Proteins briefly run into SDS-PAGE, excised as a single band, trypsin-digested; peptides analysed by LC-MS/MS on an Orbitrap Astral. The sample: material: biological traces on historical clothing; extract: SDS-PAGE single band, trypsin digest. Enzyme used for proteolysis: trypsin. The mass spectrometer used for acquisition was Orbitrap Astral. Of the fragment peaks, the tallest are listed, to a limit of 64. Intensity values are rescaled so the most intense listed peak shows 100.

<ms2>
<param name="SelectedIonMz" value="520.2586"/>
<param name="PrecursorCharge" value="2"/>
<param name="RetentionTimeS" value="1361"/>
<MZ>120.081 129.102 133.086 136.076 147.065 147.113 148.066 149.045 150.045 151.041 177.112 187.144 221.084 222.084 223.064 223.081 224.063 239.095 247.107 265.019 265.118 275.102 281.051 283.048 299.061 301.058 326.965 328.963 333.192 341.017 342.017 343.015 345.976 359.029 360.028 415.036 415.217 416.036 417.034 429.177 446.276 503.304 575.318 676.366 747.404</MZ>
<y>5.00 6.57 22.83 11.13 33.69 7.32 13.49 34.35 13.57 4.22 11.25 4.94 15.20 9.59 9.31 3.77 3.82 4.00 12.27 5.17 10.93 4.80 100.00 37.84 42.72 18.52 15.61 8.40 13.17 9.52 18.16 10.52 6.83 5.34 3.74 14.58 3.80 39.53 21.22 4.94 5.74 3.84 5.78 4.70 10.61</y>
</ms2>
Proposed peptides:
  EYATEIWK (prob. 90%)
Elemental formula: C49H70N10O15 | Theoretical neutral mass: 1038.5022 Da | Cleavages seen: 6 of 7 | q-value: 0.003 | Observed mass: 1038.503 Da
Ions assigned: y1 (147.113); y2 (333.192); y3 (446.276); y4 (575.318); y5 (676.366); y6 (747.404); y1-H2O (129.102); b2-H2O (275.102); a2 (265.118); immonium Y (136.076)